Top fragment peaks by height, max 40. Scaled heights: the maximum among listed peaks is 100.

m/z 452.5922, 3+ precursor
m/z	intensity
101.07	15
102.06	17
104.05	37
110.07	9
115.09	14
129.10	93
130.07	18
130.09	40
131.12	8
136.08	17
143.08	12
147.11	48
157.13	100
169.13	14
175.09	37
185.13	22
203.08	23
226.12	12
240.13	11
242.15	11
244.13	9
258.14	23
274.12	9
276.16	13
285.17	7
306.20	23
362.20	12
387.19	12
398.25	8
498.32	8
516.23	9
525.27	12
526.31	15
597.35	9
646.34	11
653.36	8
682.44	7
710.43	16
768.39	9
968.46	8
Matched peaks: 129.10 [y1-H2O], 147.11 [y1], 130.09 [y1-NH3], 258.14 [y2-H2O], 130.07 [y2-NH3++], 102.06 [immonium E], 710.43 [b6], 526.31 [b4], 101.07 [immonium Q], 276.16 [y2], 387.19 [y3-H2O], 646.34 [y5], 242.15 [b2], 516.23 [y4-NH3], 498.32 [a4], 398.25 [b3], 682.44 [a6]
Possible identities: {"IQRQLALQEEK": 0.99}
Mods: none; Monoisotopic mass: 1354.7569 Da; Mass error: -1.5 ppm; Intensity explained: 46%; Backbone bonds with an ion: 6 of 10; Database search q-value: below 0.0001; Protein match: AP1AR (Ap1ar, E9PYF7); Position in protein: 89-99; Observed mass: 1354.755 Da; Stretches of unproven order: I1-Q2, L5-A6, L7-E9
Probably co-isolated: ALMAAEDKYSQK, 3+, precursor 452.23. Ions: 185.13 [b2], 362.20 [y3], 525.27 [y4], 653.36 [y5], 768.39 [y6], 968.46 [y8]

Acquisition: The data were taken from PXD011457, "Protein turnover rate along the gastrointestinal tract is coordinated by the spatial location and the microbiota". The specimen is from Mus musculus. Sample conditions: fraction: SAX fraction pH 11. Enzyme used for proteolysis: trypsin. The data were collected using HCD fragmentation.